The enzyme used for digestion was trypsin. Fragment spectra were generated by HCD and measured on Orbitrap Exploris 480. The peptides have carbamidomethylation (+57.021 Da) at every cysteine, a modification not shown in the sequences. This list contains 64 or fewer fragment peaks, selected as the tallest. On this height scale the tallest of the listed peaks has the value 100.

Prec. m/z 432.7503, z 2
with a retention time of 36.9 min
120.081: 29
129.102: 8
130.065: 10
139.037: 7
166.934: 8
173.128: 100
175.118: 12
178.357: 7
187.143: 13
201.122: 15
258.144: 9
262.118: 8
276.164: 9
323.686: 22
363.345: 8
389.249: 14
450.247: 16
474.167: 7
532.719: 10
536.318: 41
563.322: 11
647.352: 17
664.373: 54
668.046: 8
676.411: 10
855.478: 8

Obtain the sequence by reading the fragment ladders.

Taking the precursor at m/z 432.7503 with its charge of 2+, we get a neutral mass of 863.486 Da.

y-ion ladder, read starting at the C-terminus, from H2O plus a proton (19.018):
y1 175.118: +156.100 = R
y2 276.164: +101.046 = T
y3 389.249: +113.085 = L/I
y4 536.318: +147.069 = F
y5 664.373: +128.055 = Q
From the last y ion to the intact peptide (MH+): 200.12 = a gap that could be L/I + S, or T + V

Together the steps give [200.12 Da]QFLTR, with each open stretch written as its mass. Each L may be isoleucine.

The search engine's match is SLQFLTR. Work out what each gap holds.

- SL: calculated 200.116, observed 200.12
Total: 863.487 Da calculated, 863.486 Da from the precursor.

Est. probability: 0.99
Peak assignments: {"120.081": "immonium F", "173.128": "a2", "175.118": "y1", "201.122": "b2", "276.164": "y2", "323.686": "y5-H2O++", "389.249": "y3", "536.318": "y4", "647.352": "y5-NH3", "664.373": "y5"}